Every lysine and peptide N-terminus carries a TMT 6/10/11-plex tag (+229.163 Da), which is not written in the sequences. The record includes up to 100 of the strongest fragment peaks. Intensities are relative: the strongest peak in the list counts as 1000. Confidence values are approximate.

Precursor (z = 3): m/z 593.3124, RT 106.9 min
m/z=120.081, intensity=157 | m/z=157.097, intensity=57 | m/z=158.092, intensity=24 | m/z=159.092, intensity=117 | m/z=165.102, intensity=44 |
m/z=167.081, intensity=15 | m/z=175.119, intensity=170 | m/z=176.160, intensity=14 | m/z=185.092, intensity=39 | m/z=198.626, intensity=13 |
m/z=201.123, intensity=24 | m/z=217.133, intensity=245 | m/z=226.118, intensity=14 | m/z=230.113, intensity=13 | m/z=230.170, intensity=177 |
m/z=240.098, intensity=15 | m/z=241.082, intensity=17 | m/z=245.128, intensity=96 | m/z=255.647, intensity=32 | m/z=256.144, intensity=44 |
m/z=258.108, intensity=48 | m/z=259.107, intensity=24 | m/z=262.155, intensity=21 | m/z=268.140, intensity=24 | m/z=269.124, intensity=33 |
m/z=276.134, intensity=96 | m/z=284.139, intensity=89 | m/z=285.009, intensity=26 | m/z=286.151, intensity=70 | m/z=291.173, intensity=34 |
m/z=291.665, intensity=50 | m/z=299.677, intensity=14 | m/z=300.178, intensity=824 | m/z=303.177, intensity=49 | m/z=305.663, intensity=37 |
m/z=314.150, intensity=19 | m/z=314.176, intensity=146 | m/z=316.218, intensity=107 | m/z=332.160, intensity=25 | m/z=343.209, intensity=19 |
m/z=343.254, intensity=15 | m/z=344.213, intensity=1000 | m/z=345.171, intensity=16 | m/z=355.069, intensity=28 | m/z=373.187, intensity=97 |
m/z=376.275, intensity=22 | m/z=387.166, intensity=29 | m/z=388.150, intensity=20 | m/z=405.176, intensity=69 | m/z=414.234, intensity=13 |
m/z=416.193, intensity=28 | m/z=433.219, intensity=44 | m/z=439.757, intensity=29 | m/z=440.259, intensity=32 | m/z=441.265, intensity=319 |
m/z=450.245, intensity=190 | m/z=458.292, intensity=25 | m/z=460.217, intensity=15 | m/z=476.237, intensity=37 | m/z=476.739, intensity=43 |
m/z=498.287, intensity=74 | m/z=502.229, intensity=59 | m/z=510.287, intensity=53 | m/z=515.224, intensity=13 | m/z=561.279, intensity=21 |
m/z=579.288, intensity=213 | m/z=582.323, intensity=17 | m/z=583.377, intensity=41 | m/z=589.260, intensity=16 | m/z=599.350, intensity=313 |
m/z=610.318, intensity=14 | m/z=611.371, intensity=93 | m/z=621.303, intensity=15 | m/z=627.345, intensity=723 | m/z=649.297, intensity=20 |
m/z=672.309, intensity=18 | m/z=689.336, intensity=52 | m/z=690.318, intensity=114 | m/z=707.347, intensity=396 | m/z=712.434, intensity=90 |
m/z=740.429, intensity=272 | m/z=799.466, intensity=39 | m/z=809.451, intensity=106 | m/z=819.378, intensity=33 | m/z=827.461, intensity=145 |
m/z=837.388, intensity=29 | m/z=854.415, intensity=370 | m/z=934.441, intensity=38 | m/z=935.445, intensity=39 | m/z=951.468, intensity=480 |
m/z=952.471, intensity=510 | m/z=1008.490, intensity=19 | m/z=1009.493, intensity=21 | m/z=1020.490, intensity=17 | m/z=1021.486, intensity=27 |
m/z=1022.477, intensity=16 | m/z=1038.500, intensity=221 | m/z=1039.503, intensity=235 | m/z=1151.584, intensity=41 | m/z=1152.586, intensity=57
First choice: NPWLSPFQEFQR
Confidence: secure, 99%
Molecular formula: C81[13C]4H121N20[15N]O21
Calculated mass: 1776.9150 Da
Backbone bonds with an ion: 11 of 11
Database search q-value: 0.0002
Observed mass: 1776.915 Da
Fragment annotation: 175.119 y1, 303.177 y2, 450.245 y3, 579.288 y4, 707.347 y5, 854.415 y6, 951.468 y7, 476.237 y7(2+), 1038.500 y8, 1151.584 y9, 344.213 b1, 441.265 b2, 627.345 b3, 740.429 b4, 827.461 b5, 158.092 y1-NH3, 286.151 y2-NH3, 433.219 y3-NH3, 561.279 y4-H2O, 689.336 y5-H2O, 690.318 y5-NH3, 345.171 y5-H2O(2+), 837.388 y6-NH3, 934.441 y7-NH3, 1020.490 y8-H2O, 610.318 b3-NH3, 809.451 b5-H2O, 316.218 a1, 599.350 a3, 712.434 a4, 799.466 a5, 157.097 internal SP-CO, 167.081 internal SP-H2O, 185.092 internal SP, 201.123 internal LS, 217.133 internal PF-CO, 230.113 internal QE-CO, 240.098 internal QE-H2O, 245.128 internal PF, 256.144 internal PW-CO, 258.108 internal QE, 276.134 internal FQ, 284.139 internal PW, 314.150 internal SPF-H2O, 332.160 internal SPF, 373.187 internal PFQ, 387.166 internal FQE-H2O, 405.176 internal FQE, 460.217 internal SPFQ, 502.229 internal PFQE, 649.297 internal PFQEF, 120.081 imm F, 159.092 imm W, 230.170 cleaved tag, 476.739 y7(2+) 13C, 935.445 y7-NH3 13C, 952.471 y7 13C, 1039.503 y8 13C, 1152.586 y9 13C

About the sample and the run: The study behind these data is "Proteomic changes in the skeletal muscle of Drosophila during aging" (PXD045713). This sample is of Drosophila melanogaster origin. The sample: run type: fraction series; strain: w1118; material: thorax (skeletal muscle), male; mixed conditions: age 1 week and 8 weeks; fraction: 9. The proteins were cleaved with trypsin. Precursors were fragmented using HCD; instrument: Orbitrap Fusion.